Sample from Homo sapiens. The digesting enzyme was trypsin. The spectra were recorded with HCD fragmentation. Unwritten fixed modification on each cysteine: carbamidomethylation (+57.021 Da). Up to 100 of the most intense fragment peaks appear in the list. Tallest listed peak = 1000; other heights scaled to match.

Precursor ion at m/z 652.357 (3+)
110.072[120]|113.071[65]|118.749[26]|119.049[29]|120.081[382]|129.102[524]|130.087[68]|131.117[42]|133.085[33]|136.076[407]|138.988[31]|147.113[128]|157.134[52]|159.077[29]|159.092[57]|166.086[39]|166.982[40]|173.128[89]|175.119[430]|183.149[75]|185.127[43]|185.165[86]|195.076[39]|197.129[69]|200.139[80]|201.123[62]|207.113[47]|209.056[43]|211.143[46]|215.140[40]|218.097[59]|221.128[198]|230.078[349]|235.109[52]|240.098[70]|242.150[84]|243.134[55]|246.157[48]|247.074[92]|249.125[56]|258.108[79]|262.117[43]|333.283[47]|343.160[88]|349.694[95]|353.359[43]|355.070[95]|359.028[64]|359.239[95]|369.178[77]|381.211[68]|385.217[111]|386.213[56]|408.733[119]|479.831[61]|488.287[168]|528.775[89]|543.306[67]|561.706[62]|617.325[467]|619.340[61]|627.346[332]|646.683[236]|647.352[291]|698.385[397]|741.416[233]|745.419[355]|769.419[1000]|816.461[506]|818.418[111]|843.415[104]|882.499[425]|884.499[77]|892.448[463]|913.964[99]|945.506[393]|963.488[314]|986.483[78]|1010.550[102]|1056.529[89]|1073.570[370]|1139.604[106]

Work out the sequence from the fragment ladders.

The neutral mass calculated from the precursor m/z 652.357 and charge 3+ is 1954.049 Da.

y series, reading in from the C-terminus, initial value water plus a proton (19.018):
y1 175.119: +156.101 = R
y2 246.157: +71.038 = A
y3 359.239: +113.082 = L/I
y4 488.287: +129.048 = E
y5 617.325: +129.038 = E
y6 745.419: +128.094 = K
y7 816.461: +71.042 = A
y8 945.506: +129.045 = a gap consistent with E
y9 1073.570: +128.064 = Q
Step from the last y ion to MH+: 881.49 = a stretch of undetermined residues

b series, read from the N-terminus, beginning at a proton (1.007):
b? 385.217: +384.210 = a stretch of undetermined residues
b? 627.346: +242.129 = possibly E + L/I, or K + N
b? 698.385: +71.039 = A
b? 769.419: +71.034 = A
b? 882.499: +113.080 = L/I
b? 1010.550: +128.051 = Q
b? 1139.604: +129.054 = a gap consistent with E

The steps fix [384.210 Da][242.129 Da]AALQ[129.054 Da]AKEELAR, where a mass stands for residues that they leave open. Each L may be isoleucine.

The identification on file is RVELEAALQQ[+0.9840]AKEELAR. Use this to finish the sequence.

384.210: RVE, 384.212 by calculation
242.129: LE, 242.127 by calculation
129.054: Q[+0.9840], 129.043 by calculation
The peptide's calculated mass is 1954.048 Da.

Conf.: secure, 99%
Labelled peaks: 120.081 b2-NH3^2+, 157.134 int(AL-CO), 175.119 y1, 185.127 int(AL), 200.139 int(AK), 215.140 int(EL-CO), 242.150 int(LQ), 243.134 int(EL), 246.157 y2, 258.108 int(QQ[+0.9840]), 349.694 b6^2+, 359.239 y3, 385.217 b3, 408.733 y7^2+, 488.287 y4, 528.775 y9-NH3^2+, 617.325 y5, 627.346 b5, 646.683 p-NH3^3+, 698.385 b6, 745.419 y6, 769.419 b7, 816.461 y7, 882.499 b8, 945.506 y8, 1010.550 b9, 1056.529 y9-NH3, 1073.570 y9, 1139.604 b10